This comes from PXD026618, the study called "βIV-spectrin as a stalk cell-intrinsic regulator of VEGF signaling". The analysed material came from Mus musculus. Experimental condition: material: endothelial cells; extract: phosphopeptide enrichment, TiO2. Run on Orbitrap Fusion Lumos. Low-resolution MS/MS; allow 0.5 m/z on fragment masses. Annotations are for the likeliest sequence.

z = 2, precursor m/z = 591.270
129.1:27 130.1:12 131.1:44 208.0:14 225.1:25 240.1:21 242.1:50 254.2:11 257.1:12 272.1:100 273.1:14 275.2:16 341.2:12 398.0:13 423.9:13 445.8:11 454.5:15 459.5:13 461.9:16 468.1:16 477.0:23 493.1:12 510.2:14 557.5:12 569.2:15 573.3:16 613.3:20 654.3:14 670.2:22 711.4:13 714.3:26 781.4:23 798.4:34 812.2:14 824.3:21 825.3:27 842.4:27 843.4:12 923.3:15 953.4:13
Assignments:
y2 +PR 272.1
y5 +NTS(+79.97) 654.3
y6 +G 711.4
y7 +T 812.2
b2 +IQ 242.1
y2-H2O 254.2
y3-H3PO4 341.2
y6-H3PO4 613.3
y7-H3PO4 714.3
y8-H3PO4 842.4
y8-NH3 923.3
b2-NH3 225.1
b5-H2O 510.2
y8-H3PO4 M+1 843.4
Sequence: IQQTGNTS(+79.97)PR
Posterior probability: 98%
Other possibilities: none close
Chemical formula: C44H77N16O20P; Bond coverage: 5 of 9; Protein match: Casein kinase I isoform epsilon (Csnk1e, Q9JMK2); Neutral mass: 1180.525 Da; Stretches of unproven order: I1-Q2, N6-S8, P9-R10